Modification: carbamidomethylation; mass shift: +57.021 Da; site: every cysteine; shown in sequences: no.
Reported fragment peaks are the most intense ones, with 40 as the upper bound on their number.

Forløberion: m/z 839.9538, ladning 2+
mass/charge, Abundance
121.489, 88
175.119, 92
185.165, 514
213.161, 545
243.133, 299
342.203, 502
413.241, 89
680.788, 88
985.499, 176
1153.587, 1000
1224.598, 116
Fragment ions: 175.119 is y1, 985.499 is y8, 1153.587 is y10, 213.161 is b2, 342.203 is b3, 185.165 is a2, 243.133 is int IE
Peptide candidates:
- VIEIAPAPNLDEELR, 90%
Chemical formula: C74H123N19O25; Monoisotopic mass: 1677.8938 Da; Precursor error: -0.4 ppm; Bonds covered: 5 of 14; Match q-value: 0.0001; Precursor neutral mass: 1677.893 Da

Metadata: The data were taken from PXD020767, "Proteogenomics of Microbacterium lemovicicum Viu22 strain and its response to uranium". Species of origin: Microbacterium sp. LEw-1055. Experimental condition: strain: Viu22. The enzyme used for digestion was trypsin. Measurements were performed with Q Exactive HF as the instrument.